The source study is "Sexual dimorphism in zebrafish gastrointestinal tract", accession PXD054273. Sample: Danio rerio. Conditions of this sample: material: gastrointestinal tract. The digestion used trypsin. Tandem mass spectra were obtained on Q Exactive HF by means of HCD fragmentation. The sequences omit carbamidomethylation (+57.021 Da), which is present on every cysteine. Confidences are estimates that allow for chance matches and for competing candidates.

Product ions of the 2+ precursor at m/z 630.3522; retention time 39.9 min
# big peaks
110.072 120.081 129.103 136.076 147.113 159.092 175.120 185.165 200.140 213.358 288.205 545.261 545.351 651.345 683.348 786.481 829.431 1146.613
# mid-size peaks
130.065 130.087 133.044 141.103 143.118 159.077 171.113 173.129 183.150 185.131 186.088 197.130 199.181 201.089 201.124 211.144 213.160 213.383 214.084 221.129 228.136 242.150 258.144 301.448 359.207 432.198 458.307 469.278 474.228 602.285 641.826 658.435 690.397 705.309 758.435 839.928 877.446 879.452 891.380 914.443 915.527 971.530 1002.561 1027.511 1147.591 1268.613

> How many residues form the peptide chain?
12 residues.

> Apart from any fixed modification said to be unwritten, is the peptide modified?
None to report.

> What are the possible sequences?
IGSSEQLSAVIR (secure)

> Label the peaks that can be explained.
175.120 → y1+
545.351 → y5+
786.481 → y7+
288.205 → y2+
1146.613 → y11+
1002.561 → y9+
915.527 → y8+
171.113 → b2+
143.118 → a2+
658.435 → y6+
258.144 → b3+
458.307 → y4+
474.228 → b5+
602.285 → b6+

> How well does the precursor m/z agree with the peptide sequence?
The expected m/z is 630.3513, making the error +1.4 ppm.